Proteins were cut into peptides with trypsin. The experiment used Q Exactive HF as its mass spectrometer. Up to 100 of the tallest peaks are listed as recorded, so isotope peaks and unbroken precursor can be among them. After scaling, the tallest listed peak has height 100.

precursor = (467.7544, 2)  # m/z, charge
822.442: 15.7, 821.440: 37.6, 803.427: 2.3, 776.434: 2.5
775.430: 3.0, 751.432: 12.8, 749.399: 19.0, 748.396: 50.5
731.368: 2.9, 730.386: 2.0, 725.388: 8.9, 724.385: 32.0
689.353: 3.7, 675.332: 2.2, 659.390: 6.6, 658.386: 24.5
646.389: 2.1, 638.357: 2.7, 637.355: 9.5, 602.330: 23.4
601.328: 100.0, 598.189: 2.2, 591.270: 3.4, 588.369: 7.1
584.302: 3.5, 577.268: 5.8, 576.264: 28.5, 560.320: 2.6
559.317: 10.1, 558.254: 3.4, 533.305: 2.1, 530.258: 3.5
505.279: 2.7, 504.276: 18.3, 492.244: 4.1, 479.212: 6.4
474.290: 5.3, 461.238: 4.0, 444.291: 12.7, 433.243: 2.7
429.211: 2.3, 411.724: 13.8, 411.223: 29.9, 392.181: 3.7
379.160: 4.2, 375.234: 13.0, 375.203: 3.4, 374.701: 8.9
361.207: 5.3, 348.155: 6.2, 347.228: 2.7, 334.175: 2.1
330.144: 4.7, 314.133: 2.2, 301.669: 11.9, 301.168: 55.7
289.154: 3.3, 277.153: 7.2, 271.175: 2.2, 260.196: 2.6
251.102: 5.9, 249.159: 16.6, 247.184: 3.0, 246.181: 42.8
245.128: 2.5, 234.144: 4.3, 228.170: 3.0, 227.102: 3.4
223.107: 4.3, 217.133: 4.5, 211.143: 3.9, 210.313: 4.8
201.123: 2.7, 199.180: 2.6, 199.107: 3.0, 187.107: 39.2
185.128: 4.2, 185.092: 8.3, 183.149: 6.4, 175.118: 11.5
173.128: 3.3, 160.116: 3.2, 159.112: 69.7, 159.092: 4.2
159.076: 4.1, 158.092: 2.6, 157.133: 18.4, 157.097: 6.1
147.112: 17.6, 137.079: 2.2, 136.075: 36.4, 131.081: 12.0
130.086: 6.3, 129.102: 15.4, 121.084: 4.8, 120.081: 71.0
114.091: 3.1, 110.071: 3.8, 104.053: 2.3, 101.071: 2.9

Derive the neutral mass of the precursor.
Mass (neutral) 933.494 Da, computed as (m/z − 1.00728) × 2.

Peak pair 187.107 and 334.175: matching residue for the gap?
The separation is 147.068, consistent with phenylalanine (F) at residue mass 147.068.

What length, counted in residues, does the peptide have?
Peptide length = 8 residues.

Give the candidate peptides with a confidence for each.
{"SVFPESLR": 0.99}

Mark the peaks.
[(601.328, "y5"), (120.081, "F immonium"), (159.112, "a2"), (301.168, "y5++"), (748.396, "y6"), (187.107, "b2"), (602.330, "y5 isotope"), (749.399, "y6 isotope"), (504.276, "y4"), (375.234, "y3"), (301.669, "y5++ isotope"), (175.118, "y1"), (374.701, "y6++"), (121.084, "F immonium isotope"), (217.133, "FP-CO internal"), (584.302, "y5-NH3"), (375.203, "y6++ isotope"), (227.102, "PE internal"), (173.128, "SL-CO internal"), (160.116, "a2 isotope"), (199.107, "PE-CO internal"), (731.368, "y6-NH3"), (201.123, "SL internal"), (505.279, "y4 isotope"), (158.092, "y1-NH3"), (245.128, "FP internal"), (271.175, "y2-NH3"), (314.133, "PES internal"), (334.175, "b3"), (730.386, "y6-H2O")]

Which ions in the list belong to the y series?
y1, y3, y4, y5 and y6.

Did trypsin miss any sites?
No, none.

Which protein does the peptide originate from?
Uncharacterized protein LOC116292757 (LOC116292757, A0A6P8HHW8, Actinia tenebrosa), residues 1070 to 1077.